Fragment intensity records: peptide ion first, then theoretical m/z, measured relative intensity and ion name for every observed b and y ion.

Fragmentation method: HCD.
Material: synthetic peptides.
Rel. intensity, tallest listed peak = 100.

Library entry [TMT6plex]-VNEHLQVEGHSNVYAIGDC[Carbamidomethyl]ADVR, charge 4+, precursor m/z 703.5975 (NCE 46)
175.12=42 "y1"
274.19=100 "y2"
329.24=13 "b1"
355.20=71 "b4++"
389.21=3 "y3"
411.74=25 "b5++"
443.28=21 "b2"
458.24=5 "b10+++"
460.25=3 "y4"
475.77=54 "b6++"
487.25=7 "b11+++"
525.30=13 "b7++"
572.32=84 "b3"
589.82=11 "b8++"
618.33=25 "b9++"
620.28=24 "y5"
621.29=7 "y17+++"
686.86=4 "b10++"
709.38=45 "b4"
730.38=3 "b11++"
735.31=5 "y6"
787.40=3 "b12++"
792.33=20 "y7"
822.47=17 "b5"
905.41=7 "y8"
950.53=12 "b6"
976.45=9 "y9"
1049.59=4 "b7"
1139.52=5 "y10"
1178.64=3 "b8"
1235.66=4 "b9"

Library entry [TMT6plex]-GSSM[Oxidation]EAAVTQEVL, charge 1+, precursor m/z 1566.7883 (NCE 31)
287.19=7 "b1"
374.22=12 "b2"
461.26=15 "b3"
608.29=8 "b4"
737.33=29 "b5"
808.37=49 "b6"
879.41=100 "b7"
978.48=89 "b8"
1079.52=28 "b9"
1207.58=22 "b10"
1336.63=40 "b11"
1435.69=18 "b12"

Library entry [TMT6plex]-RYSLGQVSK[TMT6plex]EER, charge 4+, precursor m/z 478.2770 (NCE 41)
175.12=100 "y1"
193.64=27 "b1++"
275.17=12 "b2++"
304.16=98 "y2"
318.69=21 "b3++"
375.23=6 "b4++"
386.27=10 "b1"
395.73=7 "y4++"
403.74=27 "b5++"
433.20=14 "y3"
439.25=36 "y5++"
467.77=75 "b6++"
488.78=34 "y6++"
493.30=20 "b9+++"
517.30=16 "b7++"
536.32=24 "b10+++"
552.81=15 "y7++"
560.82=17 "b8++"
579.33=29 "b11+++"
581.32=67 "y8++"
636.37=6 "b3"
637.87=13 "y9++"
681.38=12 "y10++"
739.45=2 "b9++"
749.45=4 "b4"
762.91=9 "y11++"
806.47=17 "b5"
877.49=6 "y5"
934.53=17 "b6"
976.56=3 "y6"
1033.60=2 "b7"
1120.63=4 "b8"
1161.64=1 "y8"

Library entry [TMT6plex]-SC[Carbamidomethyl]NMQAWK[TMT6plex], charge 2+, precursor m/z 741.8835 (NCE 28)
317.20=31 "b1"
376.28=100 "y1"
477.23=16 "b2"
562.36=56 "y2"
591.28=22 "b3"
633.39=48 "y3"
722.32=29 "b4"
761.45=33 "y4"
850.37=46 "b5"
892.49=16 "y5"
921.41=51 "b6"
1006.53=13 "y6"
1107.49=32 "b7"
1166.56=16 "y7"

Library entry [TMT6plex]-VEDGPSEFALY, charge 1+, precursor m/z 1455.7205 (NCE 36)
329.24=28 "b1"
458.28=32 "b2"
573.31=100 "b3"
630.33=23 "b4"
727.38=6 "b5"
814.41=14 "b6"
943.46=44 "b7"
1090.53=31 "b8"
1161.56=18 "b9"
1274.65=3 "b10"